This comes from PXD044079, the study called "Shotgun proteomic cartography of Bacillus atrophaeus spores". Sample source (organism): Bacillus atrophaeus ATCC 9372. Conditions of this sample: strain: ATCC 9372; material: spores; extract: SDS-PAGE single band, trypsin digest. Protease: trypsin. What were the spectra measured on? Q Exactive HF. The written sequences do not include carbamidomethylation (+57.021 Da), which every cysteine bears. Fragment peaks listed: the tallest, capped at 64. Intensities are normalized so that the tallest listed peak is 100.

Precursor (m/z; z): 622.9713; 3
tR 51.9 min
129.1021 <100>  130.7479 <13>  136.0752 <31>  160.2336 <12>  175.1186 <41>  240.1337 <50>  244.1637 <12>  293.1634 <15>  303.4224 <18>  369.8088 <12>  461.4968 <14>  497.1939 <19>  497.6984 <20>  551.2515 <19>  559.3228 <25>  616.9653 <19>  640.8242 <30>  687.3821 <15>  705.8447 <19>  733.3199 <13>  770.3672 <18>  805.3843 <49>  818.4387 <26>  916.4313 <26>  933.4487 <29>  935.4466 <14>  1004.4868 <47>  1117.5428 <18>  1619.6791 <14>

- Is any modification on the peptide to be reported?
  No, none.

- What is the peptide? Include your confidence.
  EKAEEYLADMQQQKR
Probability: 99%

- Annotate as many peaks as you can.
  136.08 = imm Y, 175.12 = y1, 240.13 = b2-18, 559.32 = y4, 616.97 = p-18^3, 640.82 = y10^2, 687.38 = y5, 805.38 = y13^2, 818.44 = y6, 916.43 = b8-18, 933.45 = y7, 1004.49 = y8

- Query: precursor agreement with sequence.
  Computed m/z 622.9720, giving -1.1 ppm error.

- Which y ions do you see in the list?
  y1, y4, y5, y6, y7, y8, y10 and y13.